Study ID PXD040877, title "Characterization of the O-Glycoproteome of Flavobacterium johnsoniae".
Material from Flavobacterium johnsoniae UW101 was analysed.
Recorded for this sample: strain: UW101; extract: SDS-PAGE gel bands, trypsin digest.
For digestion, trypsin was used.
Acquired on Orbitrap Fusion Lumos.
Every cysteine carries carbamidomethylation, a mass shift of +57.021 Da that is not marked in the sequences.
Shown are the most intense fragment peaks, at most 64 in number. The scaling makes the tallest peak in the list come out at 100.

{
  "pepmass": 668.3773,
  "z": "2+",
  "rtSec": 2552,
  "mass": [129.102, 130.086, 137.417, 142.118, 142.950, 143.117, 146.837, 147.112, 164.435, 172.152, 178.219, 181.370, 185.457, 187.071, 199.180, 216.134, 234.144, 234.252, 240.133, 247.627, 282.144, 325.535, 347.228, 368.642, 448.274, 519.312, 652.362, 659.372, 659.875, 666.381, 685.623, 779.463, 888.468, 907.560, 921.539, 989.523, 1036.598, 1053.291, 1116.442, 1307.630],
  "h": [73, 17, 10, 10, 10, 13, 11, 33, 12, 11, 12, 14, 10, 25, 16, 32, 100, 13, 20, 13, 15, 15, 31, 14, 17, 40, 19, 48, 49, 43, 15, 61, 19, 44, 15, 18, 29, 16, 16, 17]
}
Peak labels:
- 147.112: y_1 +K
- 234.144: y_2 +S
- 347.228: y_3 +L
- 448.274: y_4 +T
- 519.312: y_5 +A
- 666.381: y_6 +F
- 779.463: y_7 +L
- 907.560: y_8 +K
- 1036.598: y_9 +E
- 187.071: b_2 +EG
- 989.523: b_9
- 129.102: y_1-18
- 130.086: y_1-17
- 216.134: y_2-18
- 282.144: b_3-18
- 652.362: b_6-18
- 659.372: prec-18(2+)
- 659.875: prec-18(2+)+i
Putative peptide: EGLEKLFATLSK
Probability: 0.99
Mods: none | Monoisotopic mass: 1334.7446 Da | Intensity explained: 70% | Bond coverage: 10 of 11 | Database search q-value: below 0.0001 | Species: Flavobacterium johnsoniae